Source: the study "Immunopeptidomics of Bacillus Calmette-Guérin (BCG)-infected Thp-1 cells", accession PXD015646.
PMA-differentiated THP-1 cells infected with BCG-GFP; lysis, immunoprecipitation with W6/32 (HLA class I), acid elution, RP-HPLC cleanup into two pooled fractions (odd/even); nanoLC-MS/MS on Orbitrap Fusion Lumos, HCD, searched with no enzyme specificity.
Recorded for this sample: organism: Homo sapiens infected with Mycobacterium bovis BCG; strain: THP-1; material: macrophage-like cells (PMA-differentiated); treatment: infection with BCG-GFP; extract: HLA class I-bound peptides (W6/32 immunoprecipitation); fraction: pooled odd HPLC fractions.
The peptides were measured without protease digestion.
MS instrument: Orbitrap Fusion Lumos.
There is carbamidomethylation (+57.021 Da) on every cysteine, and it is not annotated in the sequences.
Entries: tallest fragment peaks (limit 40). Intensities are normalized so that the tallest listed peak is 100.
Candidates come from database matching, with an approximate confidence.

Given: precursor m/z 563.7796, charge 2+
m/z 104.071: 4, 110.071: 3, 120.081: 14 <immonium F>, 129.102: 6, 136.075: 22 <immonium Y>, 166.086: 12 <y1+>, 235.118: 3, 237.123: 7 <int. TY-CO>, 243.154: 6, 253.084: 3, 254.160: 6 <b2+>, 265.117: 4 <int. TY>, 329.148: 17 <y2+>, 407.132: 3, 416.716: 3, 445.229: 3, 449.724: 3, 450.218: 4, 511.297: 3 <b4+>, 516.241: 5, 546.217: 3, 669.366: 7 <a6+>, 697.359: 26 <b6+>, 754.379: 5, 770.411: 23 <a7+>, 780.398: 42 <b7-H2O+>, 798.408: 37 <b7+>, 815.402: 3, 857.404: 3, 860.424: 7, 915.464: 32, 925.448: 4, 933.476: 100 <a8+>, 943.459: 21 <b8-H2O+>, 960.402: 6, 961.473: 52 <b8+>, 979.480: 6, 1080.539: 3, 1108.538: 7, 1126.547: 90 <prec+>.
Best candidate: RPKEGETYF 0.99
Elemental formula: C51H75N13O16 | Error: -0.7 ppm | Cleavages seen: 5 of 8 | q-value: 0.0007 | Measured neutral mass: 1125.545 Da | Order not shown by the fragments: R1-P2, K3-E4, G5-E6